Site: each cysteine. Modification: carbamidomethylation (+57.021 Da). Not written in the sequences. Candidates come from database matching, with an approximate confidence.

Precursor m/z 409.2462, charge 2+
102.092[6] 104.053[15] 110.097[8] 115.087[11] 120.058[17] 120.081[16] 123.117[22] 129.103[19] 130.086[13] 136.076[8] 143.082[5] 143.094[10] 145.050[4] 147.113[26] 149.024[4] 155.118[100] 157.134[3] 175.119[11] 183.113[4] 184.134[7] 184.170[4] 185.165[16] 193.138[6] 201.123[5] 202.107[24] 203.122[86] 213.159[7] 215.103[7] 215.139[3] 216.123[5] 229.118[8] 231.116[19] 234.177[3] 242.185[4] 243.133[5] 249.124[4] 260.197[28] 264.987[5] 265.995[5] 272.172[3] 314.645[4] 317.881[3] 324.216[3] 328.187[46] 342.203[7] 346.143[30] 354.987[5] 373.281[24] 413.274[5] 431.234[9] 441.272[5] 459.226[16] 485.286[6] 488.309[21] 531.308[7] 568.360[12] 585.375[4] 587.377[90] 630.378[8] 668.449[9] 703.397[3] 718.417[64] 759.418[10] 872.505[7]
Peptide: VMVDLLK
Chance of being right: 99%
Modifications: none | Calculated monoisotopic mass: 816.4779 Da | Intensity explained: 56% | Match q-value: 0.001 | Protein match: Gim5B protein (Tb09.211.2740, Q38DN0) | Residues: 173-179 | Neutral mass: 816.478 Da | Residues whose order the peaks leave open: none
Fragment matches: 104.053 M immonium, 129.103 y1-H2O, 130.086 y1-NH3, 147.113 y1, 201.123 DL-CO internal, 203.122 a2, 215.103 VD internal, 229.118 DL internal, 231.116 b2, 242.185 y2-H2O, 260.197 y2, 328.187 VDL internal, 342.203 DLL internal, 346.143 MVD internal, 373.281 y3, 441.272 VDLL internal, 459.226 MVDL internal, 488.309 y4, 587.377 y5, 718.417 y6

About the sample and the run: Species: Trypanosoma brucei. Experimental condition: material: cells; time: bloodstream form. Proteins were proteolysed with trypsin. The instrument used was Q Exactive. Charge deconvolution was applied to those fragments whose charge was readable.